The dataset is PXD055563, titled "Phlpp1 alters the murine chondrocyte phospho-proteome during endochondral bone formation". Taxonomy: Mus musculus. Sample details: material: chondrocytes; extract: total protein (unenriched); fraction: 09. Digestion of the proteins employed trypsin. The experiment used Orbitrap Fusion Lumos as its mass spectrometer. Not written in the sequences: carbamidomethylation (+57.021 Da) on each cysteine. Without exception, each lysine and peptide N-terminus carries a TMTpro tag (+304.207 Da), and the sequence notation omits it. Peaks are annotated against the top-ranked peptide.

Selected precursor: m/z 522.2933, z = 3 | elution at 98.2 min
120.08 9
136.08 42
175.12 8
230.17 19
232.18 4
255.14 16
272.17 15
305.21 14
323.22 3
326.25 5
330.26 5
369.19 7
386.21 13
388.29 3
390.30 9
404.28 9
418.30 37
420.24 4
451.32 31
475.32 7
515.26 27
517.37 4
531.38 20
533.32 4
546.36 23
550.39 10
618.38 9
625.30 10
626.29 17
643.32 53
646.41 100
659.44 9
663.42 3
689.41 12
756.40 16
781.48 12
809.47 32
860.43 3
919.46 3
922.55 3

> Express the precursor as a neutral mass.
(m/z − 1.00728) × 3 = 1563.858 Da.

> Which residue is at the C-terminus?
R, that is, arginine.

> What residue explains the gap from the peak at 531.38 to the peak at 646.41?
A difference of 115.03 is observed; it matches aspartate (D), residue mass 115.03.

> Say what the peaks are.
175.12 (y1) | 272.17 (y2) | 386.21 (y3) | 515.26 (y4) | 643.32 (y5) | 756.40 (y6) | 919.46 (y7) | 418.30 (b1) | 531.38 (b2) | 646.41 (b3) | 809.47 (b4) | 922.55 (b5) | 255.14 (y2-17) | 369.19 (y3-17) | 625.30 (y5-18) | 626.29 (y5-17) | 390.30 (a1) | 781.48 (a4) | 136.08 (immonium Y) | 305.21 (tag ion)

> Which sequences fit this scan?
- LLDYLQENPR	99%

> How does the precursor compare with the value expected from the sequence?
theoretical_mz=522.2933; error=0.0 ppm.